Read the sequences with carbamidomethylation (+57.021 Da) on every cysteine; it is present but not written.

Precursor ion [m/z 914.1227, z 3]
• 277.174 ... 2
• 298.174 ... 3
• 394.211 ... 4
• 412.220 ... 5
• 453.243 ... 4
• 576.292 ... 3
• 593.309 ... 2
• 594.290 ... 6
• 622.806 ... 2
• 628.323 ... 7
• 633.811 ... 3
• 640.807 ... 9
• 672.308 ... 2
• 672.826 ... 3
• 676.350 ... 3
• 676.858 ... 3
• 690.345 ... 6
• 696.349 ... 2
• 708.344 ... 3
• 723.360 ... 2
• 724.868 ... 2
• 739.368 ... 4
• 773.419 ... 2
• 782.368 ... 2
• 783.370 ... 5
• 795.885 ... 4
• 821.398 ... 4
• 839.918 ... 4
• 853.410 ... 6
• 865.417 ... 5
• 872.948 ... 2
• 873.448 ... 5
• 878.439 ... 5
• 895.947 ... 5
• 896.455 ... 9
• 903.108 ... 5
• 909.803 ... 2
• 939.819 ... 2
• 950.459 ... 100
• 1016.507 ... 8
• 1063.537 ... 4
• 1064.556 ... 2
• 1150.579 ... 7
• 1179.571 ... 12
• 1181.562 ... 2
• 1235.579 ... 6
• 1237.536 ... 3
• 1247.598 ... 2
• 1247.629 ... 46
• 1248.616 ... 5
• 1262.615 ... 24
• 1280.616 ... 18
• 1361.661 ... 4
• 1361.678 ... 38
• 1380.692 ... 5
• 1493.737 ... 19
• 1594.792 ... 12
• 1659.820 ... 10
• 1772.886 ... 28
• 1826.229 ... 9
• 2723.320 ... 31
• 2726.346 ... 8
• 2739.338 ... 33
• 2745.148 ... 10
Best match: AELKGEM[Oxidation]LQYTVNPSIPASTFNADK
ID confidence: 0.99
Chemical formula: C120H190N30O41S | Theoretical neutral mass: 2739.3425 Da | Precursor mass error: +1.4 ppm | From protein: TonB dependent receptor (CCNA_03615, A0A0H3CDK2) | Precursor neutral mass: 2739.346 Da | Residues the ladder does not order: A1-E6, M7-Q9, S19-T20, F21-K25
Peak annotations:
950.46	y(9)
1247.63	y(12)
1361.68	b(12)-H2O
1772.89	b(16)-H2O
1262.62	b(11)-H2O
1493.74	b(13)
1280.62	b(11)
1179.57	b(10)
1659.82	b(15)-H2O
640.81	b(11)++
896.46	b(16)++ M+1
1016.51	b(9)
628.32	b(6)
1150.58	y(11)
690.35	b(12)++
853.41	y(8)
594.29	y(5)
412.22	int. TVNP
895.95	b(16)++
1361.66	y(13)
1063.54	y(10)
795.89	b(14)++
672.83	y(13)-NH3++
298.17	int. PSI
782.37	y(7)

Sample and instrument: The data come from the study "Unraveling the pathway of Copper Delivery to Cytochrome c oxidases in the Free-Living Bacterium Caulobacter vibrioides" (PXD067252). Taxonomy: Caulobacter vibrioides NA1000. Sample conditions: strain: NA1000; material: whole cells. Enzyme used for proteolysis: trypsin. Spectra from timsTOF Pro.